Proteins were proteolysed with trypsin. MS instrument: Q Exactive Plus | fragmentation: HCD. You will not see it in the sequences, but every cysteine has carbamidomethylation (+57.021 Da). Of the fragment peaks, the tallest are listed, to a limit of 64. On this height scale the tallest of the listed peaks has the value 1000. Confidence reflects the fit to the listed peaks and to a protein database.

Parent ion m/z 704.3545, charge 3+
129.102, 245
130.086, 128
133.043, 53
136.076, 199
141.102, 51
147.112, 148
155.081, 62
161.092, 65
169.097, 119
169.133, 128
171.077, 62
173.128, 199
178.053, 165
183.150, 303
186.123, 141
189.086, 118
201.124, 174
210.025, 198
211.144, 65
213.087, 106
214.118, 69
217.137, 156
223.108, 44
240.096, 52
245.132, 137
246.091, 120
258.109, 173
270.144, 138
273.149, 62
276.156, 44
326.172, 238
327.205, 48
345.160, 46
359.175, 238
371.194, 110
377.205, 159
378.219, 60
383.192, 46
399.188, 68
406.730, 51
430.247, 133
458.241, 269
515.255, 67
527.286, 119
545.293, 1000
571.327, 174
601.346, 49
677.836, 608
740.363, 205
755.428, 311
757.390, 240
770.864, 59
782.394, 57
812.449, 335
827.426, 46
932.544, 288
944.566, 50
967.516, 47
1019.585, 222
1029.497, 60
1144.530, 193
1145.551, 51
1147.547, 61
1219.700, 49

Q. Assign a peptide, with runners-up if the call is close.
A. IMNVIGEPIDGCGPIPATEK 0.99

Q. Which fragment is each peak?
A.
129.102  y1-H2O
130.086  y1-NH3
133.043  C(cam) immonium
141.102  internal-PA-CO
147.112  y1
155.081  internal-GP
169.097  internal-PA
183.150  internal-PI-CO
186.123  internal-NV-CO
211.144  internal-PI
214.118  internal-NV
217.137  a2
245.132  b2
246.091  internal-MN
270.144  internal-PAT
273.149  y5 2+
276.156  y2
326.172  internal-PID
327.205  internal-NVI
345.160  internal-MNV
359.175  b3
377.205  y3
378.219  y7 2+
383.192  internal-PIDG
399.188  internal-PATE
406.730  y8 2+
430.247  a4
458.241  b4
515.255  y10 2+
527.286  y5-H2O
545.293  y5
571.327  b5
677.836  y13 2+
740.363  b7-NH3
755.428  y7
757.390  b7
770.864  y15 2+
812.449  y8
967.516  b9
1029.497  y10
1144.530  y11

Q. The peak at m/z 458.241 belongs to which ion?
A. Identity of m/z 458.241: b4 - the first 4 residues (IMNV), charge 1+.

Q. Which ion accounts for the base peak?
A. That peak, m/z 545.293, is y5: the last 5 residues (PATEK), charge 1+.